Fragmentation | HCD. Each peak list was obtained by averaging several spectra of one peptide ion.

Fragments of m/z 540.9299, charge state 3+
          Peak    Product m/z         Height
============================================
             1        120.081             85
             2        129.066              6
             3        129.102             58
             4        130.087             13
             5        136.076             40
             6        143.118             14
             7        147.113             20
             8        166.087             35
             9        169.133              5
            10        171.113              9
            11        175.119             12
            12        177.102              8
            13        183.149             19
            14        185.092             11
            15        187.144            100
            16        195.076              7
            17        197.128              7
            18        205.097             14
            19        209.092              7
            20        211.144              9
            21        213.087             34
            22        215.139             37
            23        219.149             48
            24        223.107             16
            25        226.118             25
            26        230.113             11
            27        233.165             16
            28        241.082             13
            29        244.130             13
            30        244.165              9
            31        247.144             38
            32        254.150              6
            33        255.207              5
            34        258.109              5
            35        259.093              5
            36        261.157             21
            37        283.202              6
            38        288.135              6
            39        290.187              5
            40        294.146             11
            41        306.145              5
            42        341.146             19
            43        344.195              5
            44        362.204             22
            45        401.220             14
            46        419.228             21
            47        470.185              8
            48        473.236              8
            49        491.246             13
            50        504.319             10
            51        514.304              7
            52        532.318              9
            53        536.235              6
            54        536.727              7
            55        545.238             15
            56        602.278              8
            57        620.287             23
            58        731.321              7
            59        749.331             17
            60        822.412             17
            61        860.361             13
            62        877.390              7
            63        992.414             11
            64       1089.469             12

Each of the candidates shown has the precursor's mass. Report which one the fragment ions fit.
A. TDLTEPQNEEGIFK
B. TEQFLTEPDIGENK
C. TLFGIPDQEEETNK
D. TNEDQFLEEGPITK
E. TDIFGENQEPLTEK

Best fit: C

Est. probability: 99%
Annotated peaks: 120.081 Imm-F, 129.102 y1-H2O, 130.087 y1-NH3, 143.118 int(GI-CO), 147.113 y1, 171.113 int(GI), 177.102 int(FG-CO), 183.149 int(IP-CO), 185.092 int(PD-CO), 187.144 a2, 197.128 b2-H2O, 205.097 int(FG), 211.144 int(IP), 213.087 int(PD), 215.139 b2, 230.113 int(QE-CO), 241.082 int(EE-H2O), 244.130 y2-NH3, 258.109 int(QE), 259.093 int(EE), 261.157 y2, 341.146 int(PDQ), 344.195 b3-H2O, 362.204 b3, 401.220 b4-H2O, 419.228 b4, 470.185 int(PDQE), 473.236 y4-H2O, 491.246 y4, 504.319 a5, 514.304 b5-H2O, 532.318 b5, 536.235 y9-H2O 2+, 536.727 y9-NH3 2+, 545.238 y9 2+, 602.278 y5-H2O, 620.287 y5, 731.321 y6-H2O, 749.331 y6, 860.361 y7-NH3, 877.390 y7, 992.414 y8, 1089.469 y9